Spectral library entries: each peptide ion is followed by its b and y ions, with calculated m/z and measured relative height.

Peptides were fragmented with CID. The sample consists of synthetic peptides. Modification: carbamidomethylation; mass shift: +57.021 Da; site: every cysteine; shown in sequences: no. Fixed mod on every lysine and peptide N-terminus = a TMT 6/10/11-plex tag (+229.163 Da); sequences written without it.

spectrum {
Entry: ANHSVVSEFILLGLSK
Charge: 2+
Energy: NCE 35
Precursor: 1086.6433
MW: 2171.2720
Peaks
376.276|47 <y1>
415.250|15 <b2>
463.308|40 <y2>
527.280|6 <b8++>
552.309|23 <b3>
560.371|2 <y8++>
576.392|19 <y3>
600.814|18 <b9++>
624.892|2 <y9++>
633.413|100 <y4>
639.341|33 <b4>
657.356|4 <b10++>
668.408|2 <y10++>
713.898|3 <b11++>
717.942|2 <y11++>
738.410|49 <b5>
746.497|49 <y5>
770.440|10 <b12++>
798.951|50 <b13++>
810.992|2 <y13++>
837.478|78 <b6>
855.493|4 <b14++>
859.581|66 <y6>
879.522|3 <y14++>
899.009|3 <b15++>
924.510|9 <b7>
972.665|36 <y7>
1053.553|28 <b8>
1119.734|24 <y8>
1200.621|40 <b9>
1248.776|19 <y9>
1313.705|48 <b10>
1335.808|73 <y10>
1426.789|52 <b11>
1434.877|57 <y11>
1533.945|25 <y12>
1539.873|48 <b12>
1596.895|13 <b13>
1620.977|32 <y13>
1709.979|12 <b14>
1758.036|10 <y14>
1797.011|8 <b15>
1872.079|4 <y15>
}

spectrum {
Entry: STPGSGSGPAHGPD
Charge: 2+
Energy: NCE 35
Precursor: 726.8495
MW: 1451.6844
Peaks
231.098|3 <y2>
288.119|6 <y3>
317.202|4 <b1>
418.250|11 <b2>
425.178|15 <y4>
496.215|1 <y5>
568.752|1 <y13++>
572.324|3 <b4>
583.294|100 <b11++>
593.268|9 <y6>
611.804|99 <b12++>
650.289|8 <y7>
659.356|4 <b5>
660.331|13 <b13++>
716.378|4 <b6>
737.321|1 <y8>
794.343|2 <y9>
803.410|9 <b7>
860.431|13 <b8>
957.484|1 <b9>
1028.521|47 <b10>
1035.449|9 <y12>
1136.497|2 <y13>
1165.580|12 <b11>
}

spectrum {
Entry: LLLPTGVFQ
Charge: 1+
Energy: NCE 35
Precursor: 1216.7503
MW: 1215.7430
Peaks
343.254|5 <b1>
456.338|41 <b2>
569.422|100 <b3>
648.335|48 <y6>
666.475|3 <b4>
761.419|16 <y7>
767.523|14 <b5>
824.544|16 <b6>
874.503|5 <y8>
}